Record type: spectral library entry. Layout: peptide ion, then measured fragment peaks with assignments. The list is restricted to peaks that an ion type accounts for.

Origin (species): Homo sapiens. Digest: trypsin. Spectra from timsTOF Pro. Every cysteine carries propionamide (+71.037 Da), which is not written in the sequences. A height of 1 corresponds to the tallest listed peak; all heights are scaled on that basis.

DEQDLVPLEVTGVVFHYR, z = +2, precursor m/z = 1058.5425
245.076 = 0.05 "b2"
338.183 = 0.04 "y2"
373.135 = 0.05 "b3"
456.246 = 0.08 "int QDLV"
470.151 = 0.06 "b4-H2O"
471.133 = 0.03 "b4-NH3"
475.239 = 0.05 "y3"
488.164 = 0.54 "b4"
573.256 = 0.38 "a5"
583.240 = 0.12 "b5-H2O"
584.226 = 0.17 "b5-NH3"
601.246 = 1.00 "b5"
622.303 = 0.11 "y4"
682.300 = 0.11 "b6-H2O"
700.315 = 0.84 "b6"
704.352 = 0.05 "y5-NH3"
708.883 = 0.30 "y12(2+)"
721.379 = 0.17 "y5"
814.968 = 0.04 "y14(2+)"
877.473 = 0.06 "y7"
878.476 = 0.06 "y7 M+1"
936.511 = 0.04 "y16(2+)"
978.515 = 0.14 "y8"
1206.627 = 0.09 "y10"
1416.762 = 0.68 "y12"
1417.767 = 0.75 "y12 M+1"
Confidence: firm